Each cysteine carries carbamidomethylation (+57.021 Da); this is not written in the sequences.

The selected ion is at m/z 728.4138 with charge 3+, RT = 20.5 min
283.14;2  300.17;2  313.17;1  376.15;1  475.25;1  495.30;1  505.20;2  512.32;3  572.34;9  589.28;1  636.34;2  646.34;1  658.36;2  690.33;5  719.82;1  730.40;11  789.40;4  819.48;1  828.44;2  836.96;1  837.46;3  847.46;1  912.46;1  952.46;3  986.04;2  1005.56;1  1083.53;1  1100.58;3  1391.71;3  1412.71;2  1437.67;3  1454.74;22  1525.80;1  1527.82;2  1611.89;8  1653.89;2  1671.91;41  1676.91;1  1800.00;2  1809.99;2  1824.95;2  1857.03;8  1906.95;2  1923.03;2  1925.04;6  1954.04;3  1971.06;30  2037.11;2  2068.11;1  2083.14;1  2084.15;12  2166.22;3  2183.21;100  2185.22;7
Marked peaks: 572.34 = y5; 1671.91 = y14; 1800.00 = y15 +K; 1857.03 = y16 +G; 1971.06 = y17 +N; 986.04 = y17++; 2084.15 = y18 +I; 512.32 = b5; 1611.89 = b14; 1809.99 = b16 +PT; 2037.11 = b18 +NI; 1083.53 = y9-NH3; 1653.89 = y14-H2O; 1954.04 = y17-NH3; 495.30 = b5-NH3; 2183.21 = p; 300.17 = int(NGK)
First choice: VINGKPITIFQERDPTNIK (prob. 99%)
Modifications: none | Elemental formula: C98H163N27O29 | Calculated mass: 2182.2110 Da | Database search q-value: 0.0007 | Observed mass: 2182.220 Da | Termini: one end was not made by the enzyme | Stretches of unproven order: P6-D14, P15-T16, N17-I18

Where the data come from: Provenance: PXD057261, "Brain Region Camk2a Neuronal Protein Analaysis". Taxon: Mus musculus. The sample: extract: BONCAT-labelled protein enrichment (DBCO beads). The peptides come from proteins digested with trypsin. The instrument was timsTOF Pro.